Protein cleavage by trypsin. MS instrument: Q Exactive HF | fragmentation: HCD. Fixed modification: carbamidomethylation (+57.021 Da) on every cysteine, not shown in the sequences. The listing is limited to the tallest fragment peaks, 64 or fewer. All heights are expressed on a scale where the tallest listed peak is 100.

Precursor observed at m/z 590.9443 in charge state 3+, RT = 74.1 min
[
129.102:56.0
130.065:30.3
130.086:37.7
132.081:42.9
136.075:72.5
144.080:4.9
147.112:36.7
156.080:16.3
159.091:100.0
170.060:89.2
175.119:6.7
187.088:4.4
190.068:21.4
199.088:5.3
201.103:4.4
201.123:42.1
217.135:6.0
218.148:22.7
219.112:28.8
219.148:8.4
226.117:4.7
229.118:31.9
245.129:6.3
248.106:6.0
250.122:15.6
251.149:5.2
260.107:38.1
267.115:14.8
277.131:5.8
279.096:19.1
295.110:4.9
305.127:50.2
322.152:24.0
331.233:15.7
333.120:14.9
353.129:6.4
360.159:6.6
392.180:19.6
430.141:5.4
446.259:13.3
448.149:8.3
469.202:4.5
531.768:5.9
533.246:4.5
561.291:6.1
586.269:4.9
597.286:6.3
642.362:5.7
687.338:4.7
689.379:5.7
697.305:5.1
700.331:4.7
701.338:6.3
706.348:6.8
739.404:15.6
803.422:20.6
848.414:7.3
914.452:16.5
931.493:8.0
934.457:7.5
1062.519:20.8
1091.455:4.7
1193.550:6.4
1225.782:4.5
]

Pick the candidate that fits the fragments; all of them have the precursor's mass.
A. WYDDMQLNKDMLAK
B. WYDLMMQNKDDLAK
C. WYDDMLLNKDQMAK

Option B, WYDLMMQNKDDLAK.

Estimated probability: 99%
Peak assignments: 147.112 (y1), 218.148 (y2), 331.233 (y3), 446.259 (y4), 561.291 (y5), 689.379 (y6), 803.422 (y7), 931.493 (y8), 1062.519 (y9), 531.768 (y9^2), 1193.550 (y10), 597.286 (y10^2), 129.102 (y1-H2O), 130.086 (y1-NH3), 201.123 (y2-NH3), 914.452 (y8-NH3), 322.152 (a2), 217.135 (int. LM-CO), 229.118 (int. DL), 245.129 (int. LM), 260.107 (int. MQ), 279.096 (int. YD), 360.159 (int. DLM), 392.180 (int. YDL), 136.075 (imm(Y)), 159.091 (imm(W))